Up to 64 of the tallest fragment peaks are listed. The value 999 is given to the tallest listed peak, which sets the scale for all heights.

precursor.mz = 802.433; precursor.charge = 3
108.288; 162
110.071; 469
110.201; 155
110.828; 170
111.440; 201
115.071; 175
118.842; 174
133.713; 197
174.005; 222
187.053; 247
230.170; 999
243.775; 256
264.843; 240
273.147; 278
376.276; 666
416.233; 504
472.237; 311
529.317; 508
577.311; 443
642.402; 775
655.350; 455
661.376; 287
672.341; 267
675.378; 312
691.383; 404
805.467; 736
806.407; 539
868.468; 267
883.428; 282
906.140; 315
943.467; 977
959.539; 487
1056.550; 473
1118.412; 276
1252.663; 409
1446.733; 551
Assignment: (+229.16)-ADIIYPGHGPVIHN(+0.98)AEDK(+229.16) 99%
Mods: a TMT 6/10/11-plex tag on the N-terminus, deamidation on N14 and a TMT 6/10/11-plex tag on K18 | Calculated mass: 2404.2793 Da | Intensity explained: 67% | Backbone bonds with an ion: 12 of 17 | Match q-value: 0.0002 | Protein match: Endoribonuclease LACTB2 (LACTB2, A0ABI7W6X0) | Species: Felis catus
Fragment annotation:
- 230.17: intact tag
- 943.47: y6
- 642.40: b4
- 805.47: b5
- 376.28: y1
- 806.41: y5
- 529.32: b3
- 416.23: b2
- 959.54: b7
- 1056.55: y7
- 110.07: imm(H)
- 655.35: y10²⁺
- 577.31: b9²⁺
- 1252.66: y9
- 691.38: y4
- 675.38: b11²⁺
- 472.24: y6²⁺

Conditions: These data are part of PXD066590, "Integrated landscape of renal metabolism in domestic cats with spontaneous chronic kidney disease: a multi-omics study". Material from Felis catus was analysed. Proteolytic enzyme: trypsin. Tandem mass spectra were obtained on Orbitrap Fusion Lumos.